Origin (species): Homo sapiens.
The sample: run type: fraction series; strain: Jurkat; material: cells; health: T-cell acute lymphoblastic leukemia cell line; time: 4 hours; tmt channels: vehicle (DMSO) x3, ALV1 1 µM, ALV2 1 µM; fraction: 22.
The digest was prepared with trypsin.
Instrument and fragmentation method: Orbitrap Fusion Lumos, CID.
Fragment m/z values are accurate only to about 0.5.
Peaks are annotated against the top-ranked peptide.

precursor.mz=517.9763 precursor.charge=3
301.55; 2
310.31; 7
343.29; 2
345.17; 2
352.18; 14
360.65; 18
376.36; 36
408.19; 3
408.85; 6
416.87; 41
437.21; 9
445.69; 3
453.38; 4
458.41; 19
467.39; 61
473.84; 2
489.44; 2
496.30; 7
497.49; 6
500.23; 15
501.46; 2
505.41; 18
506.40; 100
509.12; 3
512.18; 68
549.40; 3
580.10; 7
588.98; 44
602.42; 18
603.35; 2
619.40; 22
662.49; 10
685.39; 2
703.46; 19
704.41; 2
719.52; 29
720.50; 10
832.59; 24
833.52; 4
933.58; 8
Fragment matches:
m/z 376.36: y1
m/z 505.41: y2
m/z 619.40: y3
m/z 310.31: y3^2
m/z 720.50: y4
m/z 549.40: b3
m/z 662.49: b4
m/z 719.52: b5
m/z 832.59: b6
m/z 416.87: b6^2
m/z 933.58: b7
m/z 467.39: b7^2
m/z 588.98: b9^2
m/z 602.42: y3-17
m/z 703.46: y4-17
m/z 458.41: b7-18^2
m/z 360.65: b5^2 or y4^2
m/z 512.18: precursor-18^3
m/z 603.35: y3-17+i
m/z 704.41: y4-17+i
Candidates:
1) [TMT6plex]-ATFLGLTNEK[TMT6plex]	99%
Modified residues: a TMT 6/10/11-plex tag on the N-terminus and a TMT 6/10/11-plex tag on K10
Calculated mass: 1550.9074 Da
Precursor error: -0.2 ppm
Matched intensity: 70%
Observed mass: 1550.907 Da
Residues whose order the peaks leave open: A1-F3